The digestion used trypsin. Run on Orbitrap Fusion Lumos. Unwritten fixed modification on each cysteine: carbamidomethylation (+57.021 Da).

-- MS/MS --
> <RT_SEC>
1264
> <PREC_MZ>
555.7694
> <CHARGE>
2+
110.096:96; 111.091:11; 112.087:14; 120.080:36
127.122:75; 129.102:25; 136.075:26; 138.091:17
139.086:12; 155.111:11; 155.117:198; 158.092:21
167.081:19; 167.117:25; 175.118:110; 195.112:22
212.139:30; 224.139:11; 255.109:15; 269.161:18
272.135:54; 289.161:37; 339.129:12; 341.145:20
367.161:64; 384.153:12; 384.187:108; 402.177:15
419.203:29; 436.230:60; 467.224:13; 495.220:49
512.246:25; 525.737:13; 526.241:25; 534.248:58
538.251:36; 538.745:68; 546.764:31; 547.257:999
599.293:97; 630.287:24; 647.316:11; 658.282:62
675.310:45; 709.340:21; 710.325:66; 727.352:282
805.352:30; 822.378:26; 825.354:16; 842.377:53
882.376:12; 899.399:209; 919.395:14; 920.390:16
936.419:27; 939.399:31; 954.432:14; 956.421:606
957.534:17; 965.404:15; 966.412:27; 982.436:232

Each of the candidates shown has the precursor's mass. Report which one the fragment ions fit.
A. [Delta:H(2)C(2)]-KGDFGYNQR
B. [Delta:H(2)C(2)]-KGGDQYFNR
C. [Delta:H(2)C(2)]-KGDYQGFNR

Final answer: B, [Delta:H(2)C(2)]-KGGDQYFNR. Matches (b and y ions) = 6 for A, 16 for B and 10 for C.

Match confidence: good, 90%
What each peak is: 112.087 (imm(R-17)) | 120.080 (imm(F)) | 127.122 (a1) | 136.075 (imm(Y)) | 155.117 (b1) | 158.092 (y1-17) | 175.118 (y1) | 195.112 (b2-17) | 212.139 (b2) | 269.161 (b3) | 272.135 (y2-17) | 289.161 (y2) | 367.161 (b4-17) | 384.187 (b4) | 419.203 (y3-17) | 436.230 (y3) | 495.220 (b5-17) | 512.246 (b5) | 546.764 (precursor-18^2) | 547.257 (precursor-17^2) | 599.293 (y4) | 647.316 (a6) | 658.282 (b6-17) | 675.310 (b6) | 710.325 (y5-17) | 727.352 (y5) | 805.352 (b7-17) | 822.378 (b7) | 825.354 (y6-17) | 842.377 (y6) | 882.376 (y7-17) | 899.399 (y7) | 919.395 (b8-17) | 936.419 (b8) | 939.399 (y8-17) | 956.421 (y8)